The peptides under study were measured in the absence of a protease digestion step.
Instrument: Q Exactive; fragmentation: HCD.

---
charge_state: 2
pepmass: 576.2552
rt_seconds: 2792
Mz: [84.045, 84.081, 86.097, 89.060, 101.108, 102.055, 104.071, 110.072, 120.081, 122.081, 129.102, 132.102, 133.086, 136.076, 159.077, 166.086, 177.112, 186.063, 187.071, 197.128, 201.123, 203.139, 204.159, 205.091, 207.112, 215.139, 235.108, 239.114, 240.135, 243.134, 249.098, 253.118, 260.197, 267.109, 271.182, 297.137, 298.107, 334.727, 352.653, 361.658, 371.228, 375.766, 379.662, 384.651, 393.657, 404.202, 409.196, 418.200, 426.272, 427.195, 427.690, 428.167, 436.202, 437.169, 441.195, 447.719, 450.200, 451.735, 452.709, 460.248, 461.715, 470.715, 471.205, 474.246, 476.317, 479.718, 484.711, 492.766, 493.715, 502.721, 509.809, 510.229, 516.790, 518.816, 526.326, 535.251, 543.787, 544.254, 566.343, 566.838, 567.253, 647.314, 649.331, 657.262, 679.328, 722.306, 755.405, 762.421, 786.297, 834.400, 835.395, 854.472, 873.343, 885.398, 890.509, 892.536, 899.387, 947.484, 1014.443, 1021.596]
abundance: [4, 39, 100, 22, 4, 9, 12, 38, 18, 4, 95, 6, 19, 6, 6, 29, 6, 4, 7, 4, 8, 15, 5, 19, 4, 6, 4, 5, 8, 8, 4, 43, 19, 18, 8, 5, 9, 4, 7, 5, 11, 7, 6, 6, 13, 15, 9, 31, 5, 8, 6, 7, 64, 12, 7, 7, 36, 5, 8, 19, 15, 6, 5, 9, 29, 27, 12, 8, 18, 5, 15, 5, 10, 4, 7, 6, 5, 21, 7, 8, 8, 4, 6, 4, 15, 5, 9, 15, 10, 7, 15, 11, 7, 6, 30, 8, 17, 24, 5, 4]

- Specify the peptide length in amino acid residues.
  The peptide is 9 residues long.

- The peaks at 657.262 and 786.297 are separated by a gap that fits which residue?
  Taking the difference yields 129.035, in agreement with glutamate (E), residue mass 129.043.

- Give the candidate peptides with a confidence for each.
  HEKDM[Oxidation]ELSF [almost certain, 99%]

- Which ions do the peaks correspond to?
  86.097 immonium L/I, 253.118 y2+, 84.081 immonium K-NH3, 110.072 immonium H, 450.200 b7++, 166.086 y1+, 544.254 precursor-CH4SO++, 120.081 immonium F, 267.109 b2+, 493.715 b8++, 899.387 b7+, 835.395 b7-CH4SO+, 393.657 b6++, 484.711 b8-H2O++, 786.297 b6+, 102.055 immonium E, 567.253 precursor-H2O++, 441.195 b7-H2O++, 384.651 b6-H2O++, 885.398 y7+, 239.114 a2+, 1014.443 y8+, 722.306 b6-CH4SO+, 510.229 b4+, 84.045 immonium E-H2O, 235.108 y2-H2O+, 101.108 immonium K, 657.262 b5+, 249.098 b2-H2O+

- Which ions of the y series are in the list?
  y1, y2, y7 and y8.